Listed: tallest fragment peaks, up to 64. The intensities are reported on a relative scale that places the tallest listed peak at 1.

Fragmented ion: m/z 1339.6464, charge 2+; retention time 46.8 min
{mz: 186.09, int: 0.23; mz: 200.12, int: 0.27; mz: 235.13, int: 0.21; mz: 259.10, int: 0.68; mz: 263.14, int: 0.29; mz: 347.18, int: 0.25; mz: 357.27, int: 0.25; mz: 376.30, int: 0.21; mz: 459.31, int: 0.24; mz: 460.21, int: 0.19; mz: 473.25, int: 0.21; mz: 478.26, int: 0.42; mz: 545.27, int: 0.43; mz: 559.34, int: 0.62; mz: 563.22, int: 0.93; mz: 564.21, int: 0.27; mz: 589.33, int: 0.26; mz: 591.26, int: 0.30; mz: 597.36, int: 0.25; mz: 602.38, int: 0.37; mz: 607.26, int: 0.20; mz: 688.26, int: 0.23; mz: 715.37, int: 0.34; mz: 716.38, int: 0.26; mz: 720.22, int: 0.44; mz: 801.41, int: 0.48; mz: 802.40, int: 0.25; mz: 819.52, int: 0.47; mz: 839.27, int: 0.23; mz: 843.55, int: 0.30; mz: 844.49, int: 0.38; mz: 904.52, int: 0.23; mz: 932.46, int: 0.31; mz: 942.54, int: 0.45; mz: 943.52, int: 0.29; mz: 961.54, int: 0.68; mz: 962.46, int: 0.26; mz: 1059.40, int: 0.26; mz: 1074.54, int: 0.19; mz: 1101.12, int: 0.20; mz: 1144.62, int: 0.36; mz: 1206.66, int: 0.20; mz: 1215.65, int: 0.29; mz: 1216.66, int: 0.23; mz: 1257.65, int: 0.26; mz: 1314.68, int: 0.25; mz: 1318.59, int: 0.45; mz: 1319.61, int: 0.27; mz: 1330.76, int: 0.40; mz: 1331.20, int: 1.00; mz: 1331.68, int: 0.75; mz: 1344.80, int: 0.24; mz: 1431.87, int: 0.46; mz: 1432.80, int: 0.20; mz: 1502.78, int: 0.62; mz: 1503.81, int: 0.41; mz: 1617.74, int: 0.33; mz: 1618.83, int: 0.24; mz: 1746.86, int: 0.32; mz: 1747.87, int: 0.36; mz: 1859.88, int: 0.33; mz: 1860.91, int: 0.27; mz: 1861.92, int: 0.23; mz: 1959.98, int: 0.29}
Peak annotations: y5 (559.34), y6 (715.37), y7 (843.55), y8 (942.54), y10 (1144.62), y11 (1257.65), y12 (1344.80), y13 (1431.87), y14 (1502.78), y15 (1617.74), y16 (1746.86), y17 (1859.88), y20^2 (1101.12), b4 (347.18), b5 (478.26), b6 (591.26), b7 (720.22), b8 (819.52), b9 (932.46), y3-H2O (357.27), b8-H2O (801.41), a9 (904.52), parent-H2O^2 (1330.76), b8-H2O M+1 (802.40), y8 M+1 (943.52), y13 M+1 (1432.80), y14 M+1 (1503.81), y15 M+1 (1618.83), y16 M+1 (1747.87), y17 M+1 (1860.91)
Peptide candidates:
#1 GSMAMIEVLEDASSLSDVQRPSNNK	near certain, 99%
Modifications: none
Theoretical neutral mass: 2677.2687 Da
Precursor error: +3.6 ppm
Intensity explained: 47%
Bonds covered: 16 of 24
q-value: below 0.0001
Species: Nitrosopumilus maritimus
Residues whose order the peaks leave open: G1-A4, S16-D17, P21-K25

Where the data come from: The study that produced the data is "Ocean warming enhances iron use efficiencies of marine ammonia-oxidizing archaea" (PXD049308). Sampled organism(s): Nitrosopumilus maritimus SCM1. The sample: strain: SCM1; material: whole cells; medium: trace metal clean medium with 1 mM ammonia. For digestion, trypsin was used. Source instrument: Orbitrap Fusion. Expect fragment mass errors of up to 0.5 m/z.